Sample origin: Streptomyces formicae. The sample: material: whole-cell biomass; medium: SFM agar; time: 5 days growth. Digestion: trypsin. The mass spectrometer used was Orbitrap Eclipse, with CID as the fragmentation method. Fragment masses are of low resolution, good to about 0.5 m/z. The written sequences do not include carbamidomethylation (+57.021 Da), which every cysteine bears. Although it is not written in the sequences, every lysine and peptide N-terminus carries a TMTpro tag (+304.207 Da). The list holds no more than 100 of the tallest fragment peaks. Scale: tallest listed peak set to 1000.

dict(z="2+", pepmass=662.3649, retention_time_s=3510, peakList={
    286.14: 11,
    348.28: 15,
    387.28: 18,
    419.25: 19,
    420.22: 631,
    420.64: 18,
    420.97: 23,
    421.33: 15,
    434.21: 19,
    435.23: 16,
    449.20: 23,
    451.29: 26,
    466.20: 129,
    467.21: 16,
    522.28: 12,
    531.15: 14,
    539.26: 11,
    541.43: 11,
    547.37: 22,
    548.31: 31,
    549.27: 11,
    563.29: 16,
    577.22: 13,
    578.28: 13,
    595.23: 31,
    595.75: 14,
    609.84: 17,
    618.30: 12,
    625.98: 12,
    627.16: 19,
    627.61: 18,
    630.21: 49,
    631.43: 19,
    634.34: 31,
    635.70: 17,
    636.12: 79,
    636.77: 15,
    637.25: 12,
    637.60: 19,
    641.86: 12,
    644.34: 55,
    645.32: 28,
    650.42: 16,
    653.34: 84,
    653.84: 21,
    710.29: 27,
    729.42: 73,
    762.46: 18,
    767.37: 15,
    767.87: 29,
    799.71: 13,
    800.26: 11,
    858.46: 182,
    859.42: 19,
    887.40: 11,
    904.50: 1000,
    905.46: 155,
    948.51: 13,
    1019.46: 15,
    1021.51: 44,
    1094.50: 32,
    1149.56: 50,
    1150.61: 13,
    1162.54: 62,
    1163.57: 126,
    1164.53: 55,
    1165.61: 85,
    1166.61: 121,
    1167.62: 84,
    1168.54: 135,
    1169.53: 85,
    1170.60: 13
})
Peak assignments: {"466.20": "y3 +YQR", "595.23": "y4 +E", "904.50": "y7 +PLV", "420.22": "b1 +D", "630.21": "b3 +PL", "729.42": "b4 +V", "858.46": "b5 +E", "1021.51": "b6 +Y", "1149.56": "b7 +Q", "449.20": "y3-NH3", "653.34": "parent-H2O^2", "467.21": "y3+i", "859.42": "b5+i", "905.46": "y7+i", "1150.61": "b7+i"}
Assignment: DPLVEYQR, 0.99
Modified residues: only the fixed ones | Theoretical neutral mass: 1322.7155 Da | Precursor mass error: -0.2 ppm | Matched intensity: 60% | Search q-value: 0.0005 | Residues the ladder does not order: P2-L3